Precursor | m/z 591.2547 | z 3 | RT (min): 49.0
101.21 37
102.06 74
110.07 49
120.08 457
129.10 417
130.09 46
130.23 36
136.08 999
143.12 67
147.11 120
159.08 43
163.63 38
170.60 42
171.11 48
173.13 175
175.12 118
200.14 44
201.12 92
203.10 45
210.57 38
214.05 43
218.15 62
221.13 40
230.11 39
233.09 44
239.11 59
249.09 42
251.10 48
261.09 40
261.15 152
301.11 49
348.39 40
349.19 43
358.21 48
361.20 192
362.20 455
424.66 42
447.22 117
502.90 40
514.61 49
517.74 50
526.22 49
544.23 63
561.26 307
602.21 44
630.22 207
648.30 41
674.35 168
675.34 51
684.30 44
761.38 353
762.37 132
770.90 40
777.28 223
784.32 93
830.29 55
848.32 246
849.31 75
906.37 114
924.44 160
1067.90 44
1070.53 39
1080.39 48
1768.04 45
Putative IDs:
1) THM(ox)DEFAYSINGENK	90%
PTMs: oxidation on M3
Theoretical neutral mass: 1770.7519 Da
Error: -5.4 ppm
Explained intensity: 66%
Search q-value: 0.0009
Observed mass: 1770.742 Da
Order taken from the database: T1-H2, M3-E5, G12-E13
Peak assignments:
147.11	y1
261.15	y2
447.22	y4
561.26	y5
674.35	y6
761.38	y7
924.44	y8
239.11	b2
630.22	b5
777.28	b6
848.32	b7
424.66	b7 2+
129.10	y1-H2O
130.09	y1-NH3
544.23	y5-NH3
784.32	b7-CH4SO
1080.39	b9-H2O
173.13	internal SI-CO
201.12	internal SI
233.09	internal YS-H2O
251.10	internal YS
301.11	internal NGE
102.06	immonium E
110.07	immonium H
120.08	immonium F
136.08	immonium Y

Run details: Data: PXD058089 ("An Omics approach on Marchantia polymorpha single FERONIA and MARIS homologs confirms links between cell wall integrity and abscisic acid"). Taxon: Marchantia polymorpha. Sample conditions: run type: fraction series; material: thallus with rhizoids; pooled conditions: Tak-1, Tak-2, Mpfer-1, Mpmri-1; extract: strong cation exchange fractionation; fraction: SCX fraction 7. The peptides come from proteins digested with trypsin. Instrument: Q Exactive Plus; fragmentation: HCD.